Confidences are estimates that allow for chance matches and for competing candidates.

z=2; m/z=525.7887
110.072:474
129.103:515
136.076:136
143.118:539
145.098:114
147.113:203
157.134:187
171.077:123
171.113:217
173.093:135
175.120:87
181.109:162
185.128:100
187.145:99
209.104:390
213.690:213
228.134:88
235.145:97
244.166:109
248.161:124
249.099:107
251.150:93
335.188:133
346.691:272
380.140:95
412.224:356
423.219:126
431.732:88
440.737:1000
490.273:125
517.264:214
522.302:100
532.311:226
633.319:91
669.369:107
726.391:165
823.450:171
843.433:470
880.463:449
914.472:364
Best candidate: AVGPGHGVQTK - 0.99
Mods: none
Formula: C45H75N15O14
Calculated mass: 1049.5618 Da
Bonds covered: 8 of 10
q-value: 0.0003
Neutral mass: 1049.563 Da
Residues the ladder does not order: G7-Q9
Identified fragments:
y9++ 440.74
a2 143.12
y1-H2O 129.10
immonium H 110.07
y9 880.46
y8++ 412.22
y5 532.31
b2 171.11
y1 147.11
y8 823.45
y7 726.39
y6++ 335.19
y10++ 490.27
y2 248.16
y6 669.37
b3 228.13
y9-H2O++ 431.73

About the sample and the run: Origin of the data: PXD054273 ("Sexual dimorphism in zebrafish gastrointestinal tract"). Organism: Danio rerio. The sample: material: gastrointestinal tract. Proteins were proteolysed with trypsin. For these measurements the instrument was Q Exactive HF and fragmentation was done by HCD.